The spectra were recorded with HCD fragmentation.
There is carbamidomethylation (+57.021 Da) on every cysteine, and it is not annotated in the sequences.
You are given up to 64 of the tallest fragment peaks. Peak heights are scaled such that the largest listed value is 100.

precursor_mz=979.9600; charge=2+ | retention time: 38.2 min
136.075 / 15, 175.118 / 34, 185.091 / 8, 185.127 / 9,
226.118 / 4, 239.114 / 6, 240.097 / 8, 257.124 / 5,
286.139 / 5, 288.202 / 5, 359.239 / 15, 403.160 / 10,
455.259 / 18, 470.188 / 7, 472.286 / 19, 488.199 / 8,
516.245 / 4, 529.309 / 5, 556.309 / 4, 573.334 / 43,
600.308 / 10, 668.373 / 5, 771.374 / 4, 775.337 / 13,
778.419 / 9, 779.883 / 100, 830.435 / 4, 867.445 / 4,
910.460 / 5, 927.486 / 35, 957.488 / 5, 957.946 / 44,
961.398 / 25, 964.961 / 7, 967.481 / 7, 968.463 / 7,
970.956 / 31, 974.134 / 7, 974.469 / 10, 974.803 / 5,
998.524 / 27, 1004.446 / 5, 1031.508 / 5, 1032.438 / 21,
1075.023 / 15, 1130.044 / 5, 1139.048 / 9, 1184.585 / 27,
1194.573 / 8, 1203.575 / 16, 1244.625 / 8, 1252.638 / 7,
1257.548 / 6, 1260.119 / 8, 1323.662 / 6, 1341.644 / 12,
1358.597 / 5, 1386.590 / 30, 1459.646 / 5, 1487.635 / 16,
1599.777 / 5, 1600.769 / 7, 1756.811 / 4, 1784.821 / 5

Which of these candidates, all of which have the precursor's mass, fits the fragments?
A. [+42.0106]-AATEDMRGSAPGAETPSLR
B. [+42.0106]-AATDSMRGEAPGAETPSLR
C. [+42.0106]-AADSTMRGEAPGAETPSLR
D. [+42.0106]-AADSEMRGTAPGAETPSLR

Option B. Compare the matched b and y ions: 15 for A, 19 for B, 17 for C and 14 for D.

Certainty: 99%
Assigned peaks: 175.118 = y1 | 288.202 = y2 | 472.286 = y4 | 573.334 = y5 | 830.435 = y8 | 927.486 = y9 | 998.524 = y10 | 1184.585 = y12 | 779.883 = y15²⁺ | 185.091 = b2 | 286.139 = b3 | 488.199 = b5 | 775.337 = b7 | 961.398 = b9 | 1032.438 = b10 | 1257.548 = b13 | 1386.590 = b14 | 1487.635 = b15 | 1784.821 = b18 | 455.259 = y4-NH3 | 556.309 = y5-NH3 | 910.460 = y9-NH3 | 1323.662 = y13-NH3 | 771.374 = y15-NH3²⁺ | 1756.811 = y17-H2O | 470.188 = b5-H2O | 1004.446 = a10 | 1358.597 = a14 | 1459.646 = a15 | 970.956 = precursor-H2O²⁺ | 226.118 = int APG
Probable second peptide in the scan: TQRVDLYQQASPPDALR [z=2] - 359.239 = y3 | 600.308 = b5 | 668.373 = y6 | 1599.777 = b14